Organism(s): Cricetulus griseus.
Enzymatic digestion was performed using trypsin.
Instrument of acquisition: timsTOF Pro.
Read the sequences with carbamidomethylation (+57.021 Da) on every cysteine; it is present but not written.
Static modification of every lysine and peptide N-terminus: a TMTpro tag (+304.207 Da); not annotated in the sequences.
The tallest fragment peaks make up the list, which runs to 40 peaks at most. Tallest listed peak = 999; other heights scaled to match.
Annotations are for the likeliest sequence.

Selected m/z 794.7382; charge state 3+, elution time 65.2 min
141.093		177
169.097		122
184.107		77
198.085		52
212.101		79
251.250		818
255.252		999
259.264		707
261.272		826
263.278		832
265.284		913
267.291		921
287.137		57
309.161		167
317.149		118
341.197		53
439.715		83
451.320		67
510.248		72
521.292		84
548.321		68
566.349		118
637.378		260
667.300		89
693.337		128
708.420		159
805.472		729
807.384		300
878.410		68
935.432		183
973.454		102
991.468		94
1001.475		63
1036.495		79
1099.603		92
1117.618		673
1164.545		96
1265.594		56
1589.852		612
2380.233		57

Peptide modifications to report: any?
No modification to report.

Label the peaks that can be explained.
451.320 y1, 566.349 y2, 637.378 y3, 708.420 y4, 805.472 y5, 1117.618 y9, 521.292 b2, 693.337 b4, 807.384 b5, 878.410 b6, 935.432 b7, 1036.495 b8, 1164.545 b10, 1265.594 b11, 1099.603 y9-H2O, 212.101 internal-PGG, 287.137 internal-GTAG

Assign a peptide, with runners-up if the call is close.
1. TDGDNAGTAGTPGGTPAADK [99%]

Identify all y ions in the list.
y1, y2, y3, y4, y5 and y9.

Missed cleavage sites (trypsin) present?
None present.

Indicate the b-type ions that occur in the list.
b2, b4, b5, b6, b7, b8, b10 and b11.

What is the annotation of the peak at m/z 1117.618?
The peak at m/z 1117.618 is the ion y9, which here means the last 9 residues (PGGTPAADK), charge 1+.